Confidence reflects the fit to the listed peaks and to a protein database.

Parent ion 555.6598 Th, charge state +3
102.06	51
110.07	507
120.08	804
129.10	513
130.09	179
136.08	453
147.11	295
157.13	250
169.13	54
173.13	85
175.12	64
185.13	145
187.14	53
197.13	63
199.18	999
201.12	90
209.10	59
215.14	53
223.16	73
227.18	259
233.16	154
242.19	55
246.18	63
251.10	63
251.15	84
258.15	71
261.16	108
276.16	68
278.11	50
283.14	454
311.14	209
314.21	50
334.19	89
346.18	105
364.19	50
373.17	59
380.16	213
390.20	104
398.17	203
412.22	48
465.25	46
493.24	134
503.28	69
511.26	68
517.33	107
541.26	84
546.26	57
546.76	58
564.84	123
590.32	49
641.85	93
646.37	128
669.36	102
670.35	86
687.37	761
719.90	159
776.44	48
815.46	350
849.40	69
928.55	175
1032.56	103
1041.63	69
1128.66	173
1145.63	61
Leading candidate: IIFYSLIKPSINEK, probability 0.99
Modifications: none; Monoisotopic mass: 1663.9549 Da; Mass error: +1.6 ppm; Share of listed intensity explained: 77%; Cleavages seen: 13 of 13; Source protein: ATP-dependent RNA helicase SUPV3L1, mitochondrial (SUPV3L1, Q8IYB8); Protein positions: 438-451; Order not shown by the fragments: none
Peak labels: 102.06: imm. E, 120.08: imm. F, 129.10: y1-H2O, 130.09: y1-NH3, 136.08: imm. Y, 147.11: y1, 173.13: internal-SL-CO, 199.18: a2, 201.12: internal-SL, 227.18: b2, 233.16: internal-IF-CO, 242.19: internal-IK, 251.10: internal-YS, 258.15: y2-H2O, 261.16: internal-IF, 276.16: y2, 283.14: internal-FY-CO, 311.14: internal-FY, 314.21: internal-SLI, 346.18: internal-YSL-H2O, 364.19: internal-YSL, 373.17: y3-NH3, 380.16: internal-FYS-H2O, 390.20: y3, 398.17: internal-FYS, 412.22: internal-PSIN, 503.28: y4, 511.26: internal-IFYS, 541.26: internal-PSINE, 564.84: y10 2+, 590.32: y5, 646.37: y11 2+, 669.36: y6-H2O, 687.37: y6, 719.90: y12 2+, 776.44: y13 2+, 815.46: y7, 928.55: y8, 1041.63: y9, 1128.66: y10

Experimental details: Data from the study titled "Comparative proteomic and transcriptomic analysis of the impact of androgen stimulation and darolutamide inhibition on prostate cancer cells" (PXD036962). The sample was obtained from Homo sapiens. The sample: strain: VCaP; material: prostate cancer cell line. Enzyme used for proteolysis: trypsin. Fragment spectra were generated by HCD and measured on Q Exactive Plus.